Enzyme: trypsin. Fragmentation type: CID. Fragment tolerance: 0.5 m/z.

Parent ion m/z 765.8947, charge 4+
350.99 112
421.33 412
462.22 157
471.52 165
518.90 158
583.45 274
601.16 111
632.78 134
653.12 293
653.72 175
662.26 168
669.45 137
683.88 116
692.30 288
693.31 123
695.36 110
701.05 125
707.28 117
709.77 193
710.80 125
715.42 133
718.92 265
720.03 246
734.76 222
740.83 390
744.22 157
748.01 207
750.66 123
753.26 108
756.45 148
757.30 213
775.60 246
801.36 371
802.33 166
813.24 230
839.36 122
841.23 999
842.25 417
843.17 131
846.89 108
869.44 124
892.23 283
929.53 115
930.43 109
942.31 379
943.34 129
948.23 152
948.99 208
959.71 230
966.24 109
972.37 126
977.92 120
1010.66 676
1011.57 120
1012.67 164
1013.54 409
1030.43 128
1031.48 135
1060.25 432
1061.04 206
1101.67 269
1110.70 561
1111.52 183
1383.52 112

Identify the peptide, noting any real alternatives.
ALSDHHVYLEGTLLKPNMVTPGHACTQK
Match confidence: 90%

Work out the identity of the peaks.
{"421.33": "y8^2", "462.22": "b8^2 or y4-NH3", "518.90": "b9^2", "583.45": "b10^2", "662.26": "b12^2", "692.30": "y13^2", "718.92": "b13^2", "740.83": "b20^3", "744.22": "y7", "756.45": "y14^2", "775.60": "b14^2", "813.24": "y15^2", "839.36": "b15^2", "841.23": "y8", "842.25": "y8+i", "869.44": "y16^2", "942.31": "y9", "943.34": "y9+i", "948.99": "y18^2", "959.71": "y26^3", "972.37": "b27^3", "1010.66": "b18^2", "1060.25": "b19^2", "1101.67": "b20-H2O^2", "1110.70": "b20^2", "1383.52": "y13"}

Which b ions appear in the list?
b9, b10, b12, b13, b14, b15, b18, b19, b20 and b27.

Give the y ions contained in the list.
y7, y8, y9, y13, y14, y15, y16, y18 and y26.